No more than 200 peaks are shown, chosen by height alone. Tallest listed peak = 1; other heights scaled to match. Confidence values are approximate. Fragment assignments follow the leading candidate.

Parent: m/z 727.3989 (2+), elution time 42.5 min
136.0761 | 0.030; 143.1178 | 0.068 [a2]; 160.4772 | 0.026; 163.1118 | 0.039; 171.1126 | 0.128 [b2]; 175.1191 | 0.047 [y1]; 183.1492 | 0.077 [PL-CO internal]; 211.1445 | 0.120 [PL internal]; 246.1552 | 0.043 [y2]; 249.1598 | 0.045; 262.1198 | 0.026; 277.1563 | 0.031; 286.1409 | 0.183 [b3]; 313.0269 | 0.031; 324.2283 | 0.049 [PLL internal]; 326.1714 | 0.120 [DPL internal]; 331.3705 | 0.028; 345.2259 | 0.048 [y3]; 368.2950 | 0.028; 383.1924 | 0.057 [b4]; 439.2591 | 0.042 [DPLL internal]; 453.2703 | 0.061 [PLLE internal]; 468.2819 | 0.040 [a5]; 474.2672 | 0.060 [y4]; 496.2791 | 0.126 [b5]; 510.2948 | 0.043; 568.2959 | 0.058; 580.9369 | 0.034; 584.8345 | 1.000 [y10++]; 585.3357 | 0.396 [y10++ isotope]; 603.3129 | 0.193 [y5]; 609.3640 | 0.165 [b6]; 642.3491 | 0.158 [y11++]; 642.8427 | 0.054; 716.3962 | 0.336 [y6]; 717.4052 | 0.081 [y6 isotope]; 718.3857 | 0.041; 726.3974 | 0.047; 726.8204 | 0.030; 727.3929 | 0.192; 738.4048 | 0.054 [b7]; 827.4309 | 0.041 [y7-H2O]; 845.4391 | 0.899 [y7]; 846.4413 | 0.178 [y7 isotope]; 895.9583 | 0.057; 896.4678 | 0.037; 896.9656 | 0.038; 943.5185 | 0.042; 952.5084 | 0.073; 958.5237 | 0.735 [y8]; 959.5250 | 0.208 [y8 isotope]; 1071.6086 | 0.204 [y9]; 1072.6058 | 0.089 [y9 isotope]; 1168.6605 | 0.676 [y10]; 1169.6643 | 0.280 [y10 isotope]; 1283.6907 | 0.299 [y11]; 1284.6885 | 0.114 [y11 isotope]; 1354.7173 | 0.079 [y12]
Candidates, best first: {"VADPLLELEEVAR": "very strong"}
Modified residues: none
Molecular formula: C64H108N16O22
Precursor mass error: +0.6 ppm
Intensity explained: 88%
Cleavages seen: 12 of 12
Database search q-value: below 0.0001
Order not shown by the fragments: none

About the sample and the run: Taxonomy: Ferrimicrobium acidiphilum DSM 19497. Conditions of this sample: strain: DSM 19497; material: cells. Digestion protease: trypsin. Spectra were recorded on Orbitrap Fusion using HCD fragmentation.